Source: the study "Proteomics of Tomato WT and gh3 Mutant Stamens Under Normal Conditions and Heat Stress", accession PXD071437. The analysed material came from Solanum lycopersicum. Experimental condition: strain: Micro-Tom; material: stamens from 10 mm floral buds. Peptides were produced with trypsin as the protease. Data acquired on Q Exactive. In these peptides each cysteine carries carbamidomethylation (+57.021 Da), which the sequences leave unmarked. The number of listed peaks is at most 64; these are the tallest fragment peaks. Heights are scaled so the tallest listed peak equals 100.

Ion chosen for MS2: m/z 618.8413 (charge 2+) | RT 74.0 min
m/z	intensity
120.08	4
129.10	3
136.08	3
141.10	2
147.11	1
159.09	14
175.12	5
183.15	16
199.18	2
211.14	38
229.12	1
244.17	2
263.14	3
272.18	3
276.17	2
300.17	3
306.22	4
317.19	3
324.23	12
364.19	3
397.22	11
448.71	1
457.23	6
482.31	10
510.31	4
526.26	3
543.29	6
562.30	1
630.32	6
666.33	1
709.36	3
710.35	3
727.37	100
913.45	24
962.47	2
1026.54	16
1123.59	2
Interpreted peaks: y1+ 175.12; y3+ 317.19; y5+ 543.29; y6+ 630.32; y7+ 727.37; y7++ 364.19; y8+ 913.45; y8++ 457.23; y9+ 1026.54; y10+ 1123.59; y10++ 562.30; b2+ 211.14; b3+ 324.23; b4+ 510.31; y3-NH3+ 300.17; y5-NH3+ 526.26; y5-H2O++ 263.14; y7-H2O+ 709.36; y7-NH3+ 710.35; y8-NH3++ 448.71; b3-H2O+ 306.22; a2+ 183.15; a4+ 482.31; internal-PLW 397.22; immonium W 159.09
Peptide call: LPLWPSPEAAR [near certain, 99%]
Modifications: none
Formula: C58H89N15O15
Precursor mass error: +1.4 ppm
Matched intensity: 91%
Backbone bonds with an ion: 8 of 10
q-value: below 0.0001
From protein: Fructokinase-2 (LOC101261091, A0A3Q7IVX9)
Residues: 172-182
Species: Solanum lycopersicum
Precursor neutral mass: 1235.668 Da